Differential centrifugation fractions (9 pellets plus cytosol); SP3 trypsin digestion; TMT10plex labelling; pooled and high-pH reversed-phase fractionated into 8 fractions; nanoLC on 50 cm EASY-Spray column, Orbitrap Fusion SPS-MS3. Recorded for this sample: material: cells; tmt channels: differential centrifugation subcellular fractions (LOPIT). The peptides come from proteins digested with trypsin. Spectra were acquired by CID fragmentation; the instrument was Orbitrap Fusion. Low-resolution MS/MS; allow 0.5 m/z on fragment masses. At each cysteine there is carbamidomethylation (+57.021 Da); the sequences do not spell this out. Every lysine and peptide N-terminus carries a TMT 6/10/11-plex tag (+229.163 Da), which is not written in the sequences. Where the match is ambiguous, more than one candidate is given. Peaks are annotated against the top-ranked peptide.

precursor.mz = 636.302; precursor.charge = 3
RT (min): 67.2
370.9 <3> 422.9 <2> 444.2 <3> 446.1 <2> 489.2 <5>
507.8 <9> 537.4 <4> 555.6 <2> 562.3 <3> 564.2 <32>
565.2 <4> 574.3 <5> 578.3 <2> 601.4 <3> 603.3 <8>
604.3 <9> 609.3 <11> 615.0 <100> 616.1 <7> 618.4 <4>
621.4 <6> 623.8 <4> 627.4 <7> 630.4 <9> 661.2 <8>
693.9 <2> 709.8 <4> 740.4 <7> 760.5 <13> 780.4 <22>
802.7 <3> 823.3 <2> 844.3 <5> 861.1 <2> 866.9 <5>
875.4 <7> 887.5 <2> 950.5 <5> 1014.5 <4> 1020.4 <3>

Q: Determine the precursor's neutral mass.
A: The calculation (m/z − 1.00728) × 3 returns 1905.884 Da.

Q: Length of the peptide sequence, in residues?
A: Number of residues: 13.

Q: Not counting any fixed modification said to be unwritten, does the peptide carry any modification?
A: Yes, the peptide carries oxidation on M8.

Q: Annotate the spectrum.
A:
ion	m/z
y6 2+	444.2
y3	489.2
b3	562.3
y8 2+	574.3
y4	603.3
y9-H2O 2+	615.0
y9 2+	623.8
parent-H2O 3+	630.4
b4	661.2
b10 2+	709.8
y5	740.4
b5	760.5
b12 2+	866.9
y6	887.5
b7	1020.4

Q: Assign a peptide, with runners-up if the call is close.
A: CTAVVMEM[+15.9949]HNWQR
P(correct): 99%

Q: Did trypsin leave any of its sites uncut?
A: None present.

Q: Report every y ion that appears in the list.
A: y3, y4, y5, y6, y8 and y9.